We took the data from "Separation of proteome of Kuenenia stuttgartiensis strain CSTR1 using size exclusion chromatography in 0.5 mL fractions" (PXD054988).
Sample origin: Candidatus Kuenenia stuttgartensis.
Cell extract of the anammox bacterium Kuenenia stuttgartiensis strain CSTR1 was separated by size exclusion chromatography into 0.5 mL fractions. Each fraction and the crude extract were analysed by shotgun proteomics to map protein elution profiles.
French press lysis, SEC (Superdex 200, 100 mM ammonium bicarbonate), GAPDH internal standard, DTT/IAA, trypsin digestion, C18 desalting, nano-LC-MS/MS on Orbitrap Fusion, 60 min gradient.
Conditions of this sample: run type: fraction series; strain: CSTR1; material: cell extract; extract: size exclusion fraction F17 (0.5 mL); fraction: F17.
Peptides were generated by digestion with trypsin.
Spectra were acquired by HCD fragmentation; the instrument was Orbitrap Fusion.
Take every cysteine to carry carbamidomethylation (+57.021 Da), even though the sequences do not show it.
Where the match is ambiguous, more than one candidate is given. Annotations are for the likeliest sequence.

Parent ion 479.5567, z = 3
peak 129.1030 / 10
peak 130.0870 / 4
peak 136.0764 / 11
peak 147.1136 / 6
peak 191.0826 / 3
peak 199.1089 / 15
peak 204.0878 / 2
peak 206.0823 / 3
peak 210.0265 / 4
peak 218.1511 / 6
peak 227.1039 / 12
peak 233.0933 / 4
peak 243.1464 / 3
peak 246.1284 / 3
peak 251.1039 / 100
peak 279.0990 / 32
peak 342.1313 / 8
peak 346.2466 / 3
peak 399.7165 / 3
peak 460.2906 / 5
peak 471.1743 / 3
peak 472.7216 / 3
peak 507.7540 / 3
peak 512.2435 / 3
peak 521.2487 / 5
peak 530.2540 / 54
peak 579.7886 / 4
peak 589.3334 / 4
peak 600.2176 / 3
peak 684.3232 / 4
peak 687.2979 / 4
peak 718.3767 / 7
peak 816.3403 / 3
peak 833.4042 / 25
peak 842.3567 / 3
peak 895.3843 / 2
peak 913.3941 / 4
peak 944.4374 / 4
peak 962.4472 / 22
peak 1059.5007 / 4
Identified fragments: {"147.1136": "y1", "218.1511": "y2", "346.2466": "y3", "460.2906": "y4", "589.3334": "y5", "718.3767": "y6", "833.4042": "y7", "962.4472": "y8", "1059.5007": "y9", "530.2540": "y9++", "579.7886": "y10++", "279.0990": "b2", "129.1030": "y1-H2O", "130.0870": "y1-NH3", "944.4374": "y8-H2O", "472.7216": "y8-H2O++", "521.2487": "y9-H2O++", "251.1039": "a2", "199.1089": "internal PE-CO", "227.1039": "internal PE", "243.1464": "internal NK", "342.1313": "internal PED", "471.1743": "internal PEDE", "600.2176": "internal PEDEE", "136.0764": "immonium Y"}
Top candidate: DYVPEDEENKAK
Chance of being right: 0.99
Not ruled out: none close
Precursor mass error: +1.1 ppm
Explained intensity: 88%
Cleavages seen: 10 of 11
Measured neutral mass: 1435.648 Da
Order not shown by the fragments: D1-Y2